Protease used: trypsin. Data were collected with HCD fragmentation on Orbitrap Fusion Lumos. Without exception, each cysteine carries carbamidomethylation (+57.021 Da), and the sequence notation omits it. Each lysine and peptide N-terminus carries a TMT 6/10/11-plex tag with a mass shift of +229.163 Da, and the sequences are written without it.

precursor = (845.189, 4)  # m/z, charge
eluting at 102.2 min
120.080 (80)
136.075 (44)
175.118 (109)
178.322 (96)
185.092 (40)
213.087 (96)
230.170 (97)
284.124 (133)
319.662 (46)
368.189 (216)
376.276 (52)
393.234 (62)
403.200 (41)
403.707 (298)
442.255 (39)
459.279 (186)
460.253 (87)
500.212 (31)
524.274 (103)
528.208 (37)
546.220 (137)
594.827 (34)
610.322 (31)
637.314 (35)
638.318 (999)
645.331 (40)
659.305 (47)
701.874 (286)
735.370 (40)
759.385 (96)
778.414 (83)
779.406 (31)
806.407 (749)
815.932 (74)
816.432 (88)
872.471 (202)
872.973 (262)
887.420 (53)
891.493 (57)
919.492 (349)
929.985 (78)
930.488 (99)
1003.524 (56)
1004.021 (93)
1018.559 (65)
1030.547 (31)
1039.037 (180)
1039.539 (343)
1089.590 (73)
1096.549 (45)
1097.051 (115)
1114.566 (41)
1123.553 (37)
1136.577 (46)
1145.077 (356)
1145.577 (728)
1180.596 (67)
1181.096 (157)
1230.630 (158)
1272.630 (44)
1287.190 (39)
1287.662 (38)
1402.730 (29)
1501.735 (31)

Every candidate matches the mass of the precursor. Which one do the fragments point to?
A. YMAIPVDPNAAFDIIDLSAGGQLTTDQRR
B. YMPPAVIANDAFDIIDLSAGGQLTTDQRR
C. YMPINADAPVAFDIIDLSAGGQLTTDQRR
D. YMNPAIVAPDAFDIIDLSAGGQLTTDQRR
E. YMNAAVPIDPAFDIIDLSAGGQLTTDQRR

YMNPAIVAPDAFDIIDLSAGGQLTTDQRR, labeled D. Matched b and y ion counts: 14 for A, 14 for B, 14 for C, 22 for D and 16 for E.

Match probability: 99%
Peak annotations: y1 at 175.12, y3 at 459.28, y12++ at 645.33, y13 at 1402.73, y13++ at 701.87, y14++ at 759.39, y15++ at 815.93, y16++ at 872.47, y17++ at 929.99, y18++ at 1003.52, y19++ at 1039.04, y20++ at 1096.55, y21++ at 1145.08, y22++ at 1180.60, b1 at 393.23, b2 at 524.27, b3 at 638.32, b4 at 735.37, b5 at 806.41, b6 at 919.49, b7 at 1018.56, b8 at 1089.59, y3-NH3 at 442.26, y10-NH3 at 1114.57, y12-NH3 at 1272.63, a3 at 610.32, a5 at 778.41, a6 at 891.49, int PD-CO at 185.09, int PD at 213.09, int APD at 284.12, int PDAFD at 546.22, int PDAFDI at 659.31, imm(F) at 120.08, imm(Y) at 136.08, tag ion at 230.17, y15++ M+1 at 816.43, y16++ M+1 at 872.97, y17++ M+1 at 930.49, y18++ M+1 at 1004.02, y19++ M+1 at 1039.54, y20++ M+1 at 1097.05, y21++ M+1 at 1145.58, y22++ M+1 at 1181.10